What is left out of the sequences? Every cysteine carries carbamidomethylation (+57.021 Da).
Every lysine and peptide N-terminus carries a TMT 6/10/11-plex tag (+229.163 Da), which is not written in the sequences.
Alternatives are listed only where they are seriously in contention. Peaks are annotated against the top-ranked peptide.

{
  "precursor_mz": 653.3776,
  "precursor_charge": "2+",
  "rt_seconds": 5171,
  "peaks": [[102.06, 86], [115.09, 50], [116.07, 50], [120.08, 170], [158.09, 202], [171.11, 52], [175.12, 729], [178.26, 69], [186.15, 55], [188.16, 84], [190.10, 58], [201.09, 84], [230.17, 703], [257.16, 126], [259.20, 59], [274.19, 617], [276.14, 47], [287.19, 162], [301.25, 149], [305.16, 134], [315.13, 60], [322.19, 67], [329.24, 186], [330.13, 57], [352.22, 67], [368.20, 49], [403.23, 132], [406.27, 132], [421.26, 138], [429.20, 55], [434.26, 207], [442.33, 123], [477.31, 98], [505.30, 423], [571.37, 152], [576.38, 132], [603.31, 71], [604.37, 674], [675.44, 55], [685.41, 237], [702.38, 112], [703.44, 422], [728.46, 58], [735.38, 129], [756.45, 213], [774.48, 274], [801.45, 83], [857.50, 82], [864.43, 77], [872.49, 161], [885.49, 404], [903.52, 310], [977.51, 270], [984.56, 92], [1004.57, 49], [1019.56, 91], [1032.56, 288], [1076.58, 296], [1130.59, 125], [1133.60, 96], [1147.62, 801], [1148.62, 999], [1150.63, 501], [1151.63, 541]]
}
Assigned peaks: y(1) +R = 175.12; y(2) +V = 274.19; y(3) +E = 403.23; y(5) +AE = 603.31; y(6) +V = 702.38; y(7) +V = 801.45; y(8) +A = 872.49; y(9) +F = 1019.56; b(1) +G = 287.19; b(2) +F = 434.26; b(3) +A = 505.30; b(4) +V = 604.37; b(5) +V = 703.44; b(6) +A = 774.48; b(7) +E = 903.52; b(8) +E = 1032.56; y(1)-NH3 = 158.09; y(2)-NH3 = 257.16; a(1) = 259.20; a(2) = 406.27; a(3) = 477.31; a(4) = 576.38; a(5) = 675.44; a(8) = 1004.57; internal AV = 171.11; internal AE = 201.09; internal AEE = 330.13; internal VAEE = 429.20; E immonium = 102.06; F immonium = 120.08; cleaved tag = 230.17
Candidates:
1) GFAVVAEEVR	99%
Mods: only the fixed ones
Calculated monoisotopic mass: 1304.7291 Da
Matched intensity: 51%
Backbone bonds with an ion: 9 of 9
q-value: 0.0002
Measured neutral mass: 1304.741 Da

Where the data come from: The sample was prepared from Desulfitobacterium hafniense DCB-2. Recorded for this sample: strain: DCB-2; material: cells; extract: OFF-Gel peptide fraction; fraction: 01. Proteolysis was carried out with trypsin. Fragmentation: HCD; instrument: Orbitrap Fusion Lumos.